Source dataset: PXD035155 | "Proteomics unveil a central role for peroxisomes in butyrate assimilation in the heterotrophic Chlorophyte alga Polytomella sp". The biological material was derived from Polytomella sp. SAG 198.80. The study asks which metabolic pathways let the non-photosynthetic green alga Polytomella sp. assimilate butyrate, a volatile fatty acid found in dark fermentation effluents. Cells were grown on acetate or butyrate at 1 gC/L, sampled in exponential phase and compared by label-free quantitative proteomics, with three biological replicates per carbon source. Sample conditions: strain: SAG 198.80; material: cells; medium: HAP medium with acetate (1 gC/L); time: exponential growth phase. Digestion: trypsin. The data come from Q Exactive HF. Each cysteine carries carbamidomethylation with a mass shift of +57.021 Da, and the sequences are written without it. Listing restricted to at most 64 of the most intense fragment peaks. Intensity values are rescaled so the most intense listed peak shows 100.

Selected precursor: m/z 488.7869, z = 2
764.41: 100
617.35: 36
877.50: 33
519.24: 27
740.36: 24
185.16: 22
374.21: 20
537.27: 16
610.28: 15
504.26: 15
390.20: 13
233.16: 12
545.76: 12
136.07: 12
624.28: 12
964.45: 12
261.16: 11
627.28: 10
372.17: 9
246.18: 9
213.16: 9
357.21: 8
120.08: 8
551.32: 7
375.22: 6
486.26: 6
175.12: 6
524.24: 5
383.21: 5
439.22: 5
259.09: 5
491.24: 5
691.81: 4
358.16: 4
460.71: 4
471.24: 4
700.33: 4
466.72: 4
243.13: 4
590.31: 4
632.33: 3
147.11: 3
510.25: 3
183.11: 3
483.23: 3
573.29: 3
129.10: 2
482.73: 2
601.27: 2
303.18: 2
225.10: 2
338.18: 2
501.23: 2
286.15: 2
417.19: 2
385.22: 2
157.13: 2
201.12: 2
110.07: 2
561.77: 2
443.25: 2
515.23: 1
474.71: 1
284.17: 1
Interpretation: VLFLEEVK
Reliability: near certain, 99%
Modified residues: none; Calculated monoisotopic mass: 975.5641 Da; Precursor error: -4.9 ppm; Matched intensity: 60%; Cleavages seen: 7 of 7; Source protein: RNA helicase (PPAR00522_LOCUS22734, A0A7S0YU80); Protein positions: 179-186; Measured neutral mass: 975.559 Da; Order not fixed by the main ion series: none
Explained peaks:
764.41: 100 (y6)
617.35: 36 (y5)
877.50: 33 (y7)
519.24: 27 (internal-FLEE)
740.36: 24 (?)
185.16: 22 (a2)
374.21: 20 (?)
537.27: 16 (?)
610.28: 15 (?)
504.26: 15 (y4)
390.20: 13 (internal-FLE)
233.16: 12 (internal-LF-CO)
545.76: 12 (?)
136.07: 12 (?)
624.28: 12 (?)
964.45: 12 (?)
261.16: 11 (internal-LF)
627.28: 10 (?)
372.17: 9 (internal-LEE)
246.18: 9 (y2)
213.16: 9 (b2)
357.21: 8 (y3-H2O)
120.08: 8 (Imm-F)
551.32: 7 (?)
375.22: 6 (y3)
486.26: 6 (y4-H2O)
175.12: 6 (?)
524.24: 5 (?)
383.21: 5 (?)
439.22: 5 (?)
259.09: 5 (internal-EE)
491.24: 5 (?)
691.81: 4 (?)
358.16: 4 (internal-EEV)
460.71: 4 (?)
471.24: 4 (internal-LEEV)
700.33: 4 (?)
466.72: 4 (?)
243.13: 4 (internal-LE)
590.31: 4 (?)
632.33: 3 (?)
147.11: 3 (y1)
510.25: 3 (?)
183.11: 3 (?)
483.23: 3 (?)
573.29: 3 (?)
129.10: 2 (y1-H2O)
482.73: 2 (?)
601.27: 2 (?)
303.18: 2 (?)
225.10: 2 (?)
338.18: 2 (?)
501.23: 2 (?)
286.15: 2 (?)
417.19: 2 (?)
385.22: 2 (?)
157.13: 2 (?)
201.12: 2 (?)
110.07: 2 (?)
561.77: 2 (?)
443.25: 2 (?)
515.23: 1 (?)
474.71: 1 (?)
284.17: 1 (?)